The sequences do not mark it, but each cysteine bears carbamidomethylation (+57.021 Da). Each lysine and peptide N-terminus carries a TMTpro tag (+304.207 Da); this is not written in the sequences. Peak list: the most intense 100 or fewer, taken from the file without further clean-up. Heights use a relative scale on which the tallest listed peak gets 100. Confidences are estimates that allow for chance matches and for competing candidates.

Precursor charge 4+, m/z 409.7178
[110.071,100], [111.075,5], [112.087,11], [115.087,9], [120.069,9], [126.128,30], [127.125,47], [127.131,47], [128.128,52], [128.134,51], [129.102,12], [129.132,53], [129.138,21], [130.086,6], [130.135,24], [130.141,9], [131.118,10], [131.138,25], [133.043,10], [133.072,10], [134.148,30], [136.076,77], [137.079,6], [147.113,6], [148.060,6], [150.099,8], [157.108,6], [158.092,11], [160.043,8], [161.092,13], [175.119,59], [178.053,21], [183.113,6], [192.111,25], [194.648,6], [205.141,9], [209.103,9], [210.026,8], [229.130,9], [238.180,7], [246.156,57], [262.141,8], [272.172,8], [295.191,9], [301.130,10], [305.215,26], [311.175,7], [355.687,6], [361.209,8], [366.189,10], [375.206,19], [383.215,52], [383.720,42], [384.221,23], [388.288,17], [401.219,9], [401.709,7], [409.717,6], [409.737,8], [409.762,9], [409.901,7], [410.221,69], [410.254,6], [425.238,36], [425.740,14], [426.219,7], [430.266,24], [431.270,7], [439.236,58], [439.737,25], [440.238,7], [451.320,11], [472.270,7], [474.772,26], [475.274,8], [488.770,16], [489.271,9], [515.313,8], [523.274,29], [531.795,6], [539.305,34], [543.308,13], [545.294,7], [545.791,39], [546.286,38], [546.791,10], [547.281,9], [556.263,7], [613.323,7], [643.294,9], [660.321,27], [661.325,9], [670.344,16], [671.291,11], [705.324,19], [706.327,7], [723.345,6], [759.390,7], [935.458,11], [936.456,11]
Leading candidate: RQCQVNYHAR
Estimated confidence: 99%
Alternative assignments: -
Chemical formula: C62[13C]7H111N23[15N]2O19S; Calculated mass: 1634.8384 Da; Explained intensity: 60%; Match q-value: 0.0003; Source protein: Mitochondrial outer membrane protein SLC25A46 (Slc25a46, Q9CQS4); Protein's organism: Mus musculus; Stretches of unproven order: R1-Q2
Labelled peaks:
- 110.071: Imm-H
- 136.076: Imm-Y
- 175.119: y1
- 439.236: b4^2
- 246.156: y2
- 129.132: reporter
- 128.128: reporter
- 383.215: y3
- 128.134: reporter
- 127.131: reporter
- 127.125: reporter
- 545.791: b6^2
- 126.128: reporter
- 134.148: reporter
- 660.321: y5
- 305.215: whole tag
- 131.138: reporter
- 192.111: y3^2
- 439.737: b4^2+i
- 130.135: reporter
- 384.221: y3+i
- 129.138: reporter
- 375.206: b3^2
- 488.770: b5^2
- 158.092: y1-NH3
- 112.087: Imm-R-NH3
- 133.043: Imm-C(cam)
- 366.189: y3-NH3
- 301.130: internal YH
- 643.294: y5-NH3
- 209.103: internal HA
- 130.141: reporter
- 295.191: b2^2
- 489.271: b5^2+i
- 661.325: y5+i
- 229.130: y2-NH3
- 440.238: b4^2+2i
- 759.390: y6
- 157.108: y1-H2O
- 137.079: Imm-Y+i
- 409.717: parent^4
- 111.075: Imm-H+i

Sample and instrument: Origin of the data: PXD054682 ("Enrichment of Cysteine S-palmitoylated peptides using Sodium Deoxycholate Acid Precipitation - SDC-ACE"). The study's record names Acyrthosiphon pisum and Mus musculus. The sample: material: tissue membrane protein fraction (pooled TMT mix of six tissues); tmt channels: kidney, heart, brain, liver, brown adipose tissue, white adipose tissue (2 replicates each), tissue mixture; extract: SDC-ACE enriched de-palmitoylated peptides; method: TMTpro labelling, high pH RP fractionation, Orbitrap Exploris 480, HCD; fraction: high pH fraction 05. The protease used was trypsin. Fragmentation mode: HCD.